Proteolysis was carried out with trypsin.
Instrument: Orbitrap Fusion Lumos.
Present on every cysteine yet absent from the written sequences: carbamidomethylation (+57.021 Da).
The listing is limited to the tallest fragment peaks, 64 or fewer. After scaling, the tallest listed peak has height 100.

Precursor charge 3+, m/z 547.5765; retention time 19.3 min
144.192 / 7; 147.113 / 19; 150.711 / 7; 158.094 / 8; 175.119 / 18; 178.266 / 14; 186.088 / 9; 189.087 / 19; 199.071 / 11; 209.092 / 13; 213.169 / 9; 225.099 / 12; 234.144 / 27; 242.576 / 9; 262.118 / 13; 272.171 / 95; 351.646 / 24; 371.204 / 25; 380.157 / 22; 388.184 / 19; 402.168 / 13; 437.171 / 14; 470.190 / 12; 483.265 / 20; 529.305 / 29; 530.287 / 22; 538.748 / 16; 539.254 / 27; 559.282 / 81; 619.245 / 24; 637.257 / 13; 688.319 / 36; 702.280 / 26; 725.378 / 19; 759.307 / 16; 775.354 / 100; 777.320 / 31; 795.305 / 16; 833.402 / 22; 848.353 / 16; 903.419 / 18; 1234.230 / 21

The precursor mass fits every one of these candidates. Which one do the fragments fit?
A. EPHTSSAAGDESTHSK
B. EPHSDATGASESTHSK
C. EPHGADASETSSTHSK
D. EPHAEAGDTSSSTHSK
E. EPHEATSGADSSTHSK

The answer is B, EPHSDATGASESTHSK.

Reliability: almost certain
Fragment assignments: 775.354 y7, 559.282 y5, 688.319 y6, 777.320 b8-H2O, 234.144 y2, 371.204 y3, 619.245 b6-H2O, 189.087 int ST, 147.113 y1, 388.184 y7^2, 903.419 y9, 848.353 b9-H2O, 637.257 b6, 209.092 b2-H2O, 225.099 int HS